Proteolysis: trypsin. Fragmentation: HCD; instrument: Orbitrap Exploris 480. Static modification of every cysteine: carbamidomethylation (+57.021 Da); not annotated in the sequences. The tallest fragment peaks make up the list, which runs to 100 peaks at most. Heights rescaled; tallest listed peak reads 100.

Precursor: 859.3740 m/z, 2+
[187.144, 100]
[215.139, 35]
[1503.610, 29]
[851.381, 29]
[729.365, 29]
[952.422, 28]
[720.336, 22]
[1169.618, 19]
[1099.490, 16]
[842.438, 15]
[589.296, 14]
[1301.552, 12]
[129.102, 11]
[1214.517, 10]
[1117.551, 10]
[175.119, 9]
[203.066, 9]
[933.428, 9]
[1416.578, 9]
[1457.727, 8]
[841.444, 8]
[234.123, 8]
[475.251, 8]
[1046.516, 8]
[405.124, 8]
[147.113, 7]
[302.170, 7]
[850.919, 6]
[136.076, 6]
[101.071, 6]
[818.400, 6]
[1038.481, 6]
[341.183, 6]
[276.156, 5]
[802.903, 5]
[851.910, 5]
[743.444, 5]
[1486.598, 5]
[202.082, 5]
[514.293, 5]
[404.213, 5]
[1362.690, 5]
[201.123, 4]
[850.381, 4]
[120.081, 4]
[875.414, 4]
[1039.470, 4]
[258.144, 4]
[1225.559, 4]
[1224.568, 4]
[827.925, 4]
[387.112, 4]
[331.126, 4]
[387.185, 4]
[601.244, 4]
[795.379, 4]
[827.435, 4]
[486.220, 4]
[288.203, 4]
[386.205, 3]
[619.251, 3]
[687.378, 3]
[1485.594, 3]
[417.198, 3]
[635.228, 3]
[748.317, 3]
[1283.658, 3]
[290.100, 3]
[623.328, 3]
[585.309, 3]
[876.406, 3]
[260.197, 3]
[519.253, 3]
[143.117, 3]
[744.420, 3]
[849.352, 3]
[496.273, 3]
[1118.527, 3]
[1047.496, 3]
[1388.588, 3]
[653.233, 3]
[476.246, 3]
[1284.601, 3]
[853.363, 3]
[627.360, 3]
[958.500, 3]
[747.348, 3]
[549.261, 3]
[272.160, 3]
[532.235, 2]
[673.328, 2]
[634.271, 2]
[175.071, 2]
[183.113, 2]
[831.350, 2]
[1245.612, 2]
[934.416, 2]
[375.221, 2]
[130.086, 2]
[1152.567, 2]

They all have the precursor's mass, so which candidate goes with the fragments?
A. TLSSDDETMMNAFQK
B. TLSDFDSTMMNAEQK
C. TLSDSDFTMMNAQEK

C, sequence TLSDSDFTMMNAQEK. How many b and y ions match? 9 for A, 14 for B and 17 for C.

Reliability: high, 99%
Peak assignments:
  101.071 imm Q
  120.081 imm F
  129.102 y1-H2O
  130.086 y1-NH3
  147.113 y1
  175.071 SD-CO internal
  183.113 LS-H2O internal
  187.144 a2
  201.123 LS internal
  203.066 SD internal
  215.139 b2
  258.144 y2-H2O
  276.156 y2
  290.100 SDS internal
  302.170 b3
  386.205 y3-H2O
  387.185 y3-NH3
  404.213 y3
  405.124 SDSD internal
  417.198 b4
  475.251 y4
  486.220 b5-H2O
  589.296 y5
  601.244 b6-H2O
  619.251 b6
  720.336 y6
  748.317 b7-H2O
  851.381 y7
  934.416 y8-H2O
  952.422 y8
  1099.490 y9
  1214.517 y10
  1301.552 y11
  1416.578 y12
  1485.594 y13-H2O
  1486.598 y13-H2O+i
  1503.610 y13